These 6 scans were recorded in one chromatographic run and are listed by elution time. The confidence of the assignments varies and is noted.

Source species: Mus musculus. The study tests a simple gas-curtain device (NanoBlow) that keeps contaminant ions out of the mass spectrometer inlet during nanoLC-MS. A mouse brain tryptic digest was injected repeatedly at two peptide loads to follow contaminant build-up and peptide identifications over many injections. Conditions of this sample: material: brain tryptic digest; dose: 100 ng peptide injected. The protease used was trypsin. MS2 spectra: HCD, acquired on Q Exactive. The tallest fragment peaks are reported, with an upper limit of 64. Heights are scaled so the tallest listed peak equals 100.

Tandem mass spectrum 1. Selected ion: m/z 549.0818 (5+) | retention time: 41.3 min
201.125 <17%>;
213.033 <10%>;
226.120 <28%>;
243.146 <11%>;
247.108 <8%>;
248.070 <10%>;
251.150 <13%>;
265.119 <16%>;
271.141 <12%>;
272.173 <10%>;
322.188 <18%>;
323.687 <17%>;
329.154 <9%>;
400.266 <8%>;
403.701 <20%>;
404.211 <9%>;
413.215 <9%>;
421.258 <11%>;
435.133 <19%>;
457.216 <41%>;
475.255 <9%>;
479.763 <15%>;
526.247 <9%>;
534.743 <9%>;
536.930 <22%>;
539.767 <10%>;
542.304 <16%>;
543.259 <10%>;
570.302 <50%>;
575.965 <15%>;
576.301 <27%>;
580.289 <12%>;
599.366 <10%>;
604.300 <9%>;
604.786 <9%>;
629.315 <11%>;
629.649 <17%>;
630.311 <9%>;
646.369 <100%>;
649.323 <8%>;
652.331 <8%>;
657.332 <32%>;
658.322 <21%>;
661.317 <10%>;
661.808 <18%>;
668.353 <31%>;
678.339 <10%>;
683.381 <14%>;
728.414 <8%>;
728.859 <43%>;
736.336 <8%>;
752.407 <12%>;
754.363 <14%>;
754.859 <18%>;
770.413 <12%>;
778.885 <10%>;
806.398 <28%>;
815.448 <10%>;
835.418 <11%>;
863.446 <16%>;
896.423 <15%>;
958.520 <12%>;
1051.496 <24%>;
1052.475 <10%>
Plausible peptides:
* QIHFAAVSC(+57.02)GLNKPGTENSEAQKPR selected as M+2 (confidence 70%)
* QIHFAAVSC(+57.02)GLN(+0.98)KPGTENSEAQKPR selected as M+1 (confidence 30%)
Peak labels (first sequence):
- 272.17: y2
- 400.27: y3
- 599.37: y5
- 728.41: y6
- 815.45: y7
- 580.29: y10^2
- 657.33: y12^2
- 863.45: y16^2
- 575.97: y16^3
- 629.32: y17^3
- 658.32: y18^3
- 668.35: b6
- 604.30: b17^3
- 576.30: y16^3 iso1
- 629.65: y17^3 iso1

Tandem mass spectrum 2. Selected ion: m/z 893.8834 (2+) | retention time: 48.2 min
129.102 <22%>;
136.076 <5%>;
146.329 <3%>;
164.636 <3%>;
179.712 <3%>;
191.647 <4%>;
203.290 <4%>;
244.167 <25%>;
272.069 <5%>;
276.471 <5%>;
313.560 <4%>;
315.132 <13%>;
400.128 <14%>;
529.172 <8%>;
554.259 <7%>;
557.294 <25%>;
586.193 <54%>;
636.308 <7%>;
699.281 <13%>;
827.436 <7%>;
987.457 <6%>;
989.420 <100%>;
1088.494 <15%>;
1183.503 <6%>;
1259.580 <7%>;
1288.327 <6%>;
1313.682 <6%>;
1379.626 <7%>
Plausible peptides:
* C(+57.02)Q(-17.03)QEGLVPEGSADEER (confidence 30%)
* C(+57.02)QQ(-17.03)EGLVPEGSADEER (confidence 5%)
Peak labels (first sequence):
- 989.42: y9
- 1088.49: y10
- 272.07: b2
- 400.13: b3
- 529.17: b4
- 586.19: b5
- 699.28: b6
- 315.13: internal-QEG

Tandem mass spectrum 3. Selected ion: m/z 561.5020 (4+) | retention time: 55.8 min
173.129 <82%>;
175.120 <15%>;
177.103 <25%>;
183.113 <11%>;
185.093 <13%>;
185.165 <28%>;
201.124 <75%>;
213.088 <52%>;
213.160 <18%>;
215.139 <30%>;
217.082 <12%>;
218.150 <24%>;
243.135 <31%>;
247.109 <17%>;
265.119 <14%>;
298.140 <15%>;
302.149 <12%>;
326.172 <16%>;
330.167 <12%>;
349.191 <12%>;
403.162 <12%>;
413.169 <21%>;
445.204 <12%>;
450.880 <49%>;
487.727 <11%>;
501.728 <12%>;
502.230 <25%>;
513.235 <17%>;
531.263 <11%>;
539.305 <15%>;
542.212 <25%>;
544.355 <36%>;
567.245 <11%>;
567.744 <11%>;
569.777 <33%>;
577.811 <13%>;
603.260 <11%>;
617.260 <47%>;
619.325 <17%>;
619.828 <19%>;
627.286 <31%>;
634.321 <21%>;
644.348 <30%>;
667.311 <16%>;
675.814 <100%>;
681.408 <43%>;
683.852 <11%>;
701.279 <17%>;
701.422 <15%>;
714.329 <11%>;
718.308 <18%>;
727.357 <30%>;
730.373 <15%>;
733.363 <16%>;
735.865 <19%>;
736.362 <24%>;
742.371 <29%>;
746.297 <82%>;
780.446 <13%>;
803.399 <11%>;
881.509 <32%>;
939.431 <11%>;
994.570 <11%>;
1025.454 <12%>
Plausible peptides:
* (+57.02)-FPAEDEFPDLSSHNNHMAK (confidence 70%)
Peak labels:
- 218.15: y2
- 349.19: y3
- 714.33: y6
- 1025.45: y9
- 513.24: y9^2
- 569.78: y10^2
- 627.29: y11^2
- 675.81: y12^2
- 450.88: y12^3
- 302.15: b2
- 502.23: b4
- 617.26: b5
- 746.30: b6
- 201.12: y2-NH3
- 667.31: y12-NH3^2
- 177.10: a1
- 718.31: a6
- 298.14: internal-PAE
- 326.17: internal-PDL
- 413.17: internal-PAED
- 542.21: internal-PAEDE

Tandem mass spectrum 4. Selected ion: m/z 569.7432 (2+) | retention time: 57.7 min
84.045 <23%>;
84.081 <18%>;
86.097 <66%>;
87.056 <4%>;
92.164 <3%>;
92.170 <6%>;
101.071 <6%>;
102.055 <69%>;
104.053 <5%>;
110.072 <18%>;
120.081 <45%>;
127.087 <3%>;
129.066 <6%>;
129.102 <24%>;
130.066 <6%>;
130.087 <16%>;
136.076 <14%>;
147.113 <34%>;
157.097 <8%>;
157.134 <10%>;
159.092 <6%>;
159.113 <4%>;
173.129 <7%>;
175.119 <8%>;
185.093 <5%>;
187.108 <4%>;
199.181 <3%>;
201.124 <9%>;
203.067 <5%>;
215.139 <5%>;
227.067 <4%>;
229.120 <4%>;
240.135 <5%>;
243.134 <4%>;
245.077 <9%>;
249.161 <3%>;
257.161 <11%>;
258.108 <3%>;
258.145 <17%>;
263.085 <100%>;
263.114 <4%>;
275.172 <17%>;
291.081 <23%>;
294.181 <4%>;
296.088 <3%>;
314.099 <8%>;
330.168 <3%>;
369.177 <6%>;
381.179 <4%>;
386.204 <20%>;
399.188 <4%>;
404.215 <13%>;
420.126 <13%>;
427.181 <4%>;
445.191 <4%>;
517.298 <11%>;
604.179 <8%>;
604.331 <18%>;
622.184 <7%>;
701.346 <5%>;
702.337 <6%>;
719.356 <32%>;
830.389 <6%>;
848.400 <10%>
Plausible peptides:
* C(+39.99)FEDSLEQK (confidence 75%)
Peak labels:
- 147.11: y1
- 275.17: y2
- 404.22: y3
- 517.30: y4
- 604.33: y5
- 719.36: y6
- 848.40: y7
- 291.08: b2
- 420.13: b3
- 622.18: b5
- 129.10: y1-H2O
- 130.09: y1-NH3
- 257.16: y2-H2O
- 258.15: y2-NH3
- 386.20: y3-H2O
- 701.35: y6-H2O
- 702.34: y6-NH3
- 830.39: y7-H2O
- 263.09: a2
- 173.13: internal-SL-CO
- 201.12: internal-SL
- 203.07: internal-DS
- 215.14: internal-LE-CO
- 227.07: internal-ED-H2O
- 243.13: internal-LE
- 245.08: internal-ED
- 258.11: internal-EQ
- 330.17: internal-SLE
- 445.19: internal-EDSL
- 84.05: imm. E-H2O
- 84.08: imm. K-NH3
- 86.10: imm. L/I
- 101.07: imm. Q
- 102.06: imm. E
- 120.08: imm. F

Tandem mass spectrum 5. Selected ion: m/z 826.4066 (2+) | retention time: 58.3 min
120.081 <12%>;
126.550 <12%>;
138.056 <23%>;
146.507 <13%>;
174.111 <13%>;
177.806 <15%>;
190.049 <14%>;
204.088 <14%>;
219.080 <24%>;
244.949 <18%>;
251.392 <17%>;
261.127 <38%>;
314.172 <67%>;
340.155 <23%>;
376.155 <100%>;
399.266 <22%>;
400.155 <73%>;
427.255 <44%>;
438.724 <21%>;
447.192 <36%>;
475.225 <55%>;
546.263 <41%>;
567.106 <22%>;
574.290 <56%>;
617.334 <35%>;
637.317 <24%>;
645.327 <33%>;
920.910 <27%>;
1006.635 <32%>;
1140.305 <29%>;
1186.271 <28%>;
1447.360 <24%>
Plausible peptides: no reliable match

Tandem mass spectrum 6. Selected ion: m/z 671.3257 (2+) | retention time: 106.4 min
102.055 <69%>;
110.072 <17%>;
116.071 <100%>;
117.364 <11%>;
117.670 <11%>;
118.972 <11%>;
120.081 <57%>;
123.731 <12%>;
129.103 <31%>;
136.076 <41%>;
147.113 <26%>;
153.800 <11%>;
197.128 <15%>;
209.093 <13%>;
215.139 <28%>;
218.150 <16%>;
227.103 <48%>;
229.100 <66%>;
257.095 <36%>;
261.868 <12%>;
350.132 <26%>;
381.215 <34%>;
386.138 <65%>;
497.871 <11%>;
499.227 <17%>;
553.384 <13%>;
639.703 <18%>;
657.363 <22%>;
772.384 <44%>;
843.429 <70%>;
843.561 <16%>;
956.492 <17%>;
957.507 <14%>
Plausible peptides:
* C(+39.99)LELADYLYAK (confidence 75%)
Peak labels:
- 147.11: y1
- 218.15: y2
- 381.22: y3
- 657.36: y5
- 772.38: y6
- 843.43: y7
- 956.49: y8
- 257.10: b2
- 386.14: b3
- 499.23: b4
- 129.10: y1-H2O
- 229.10: a2
- 350.13: internal-ADY
- 102.06: imm. E
- 136.08: imm. Y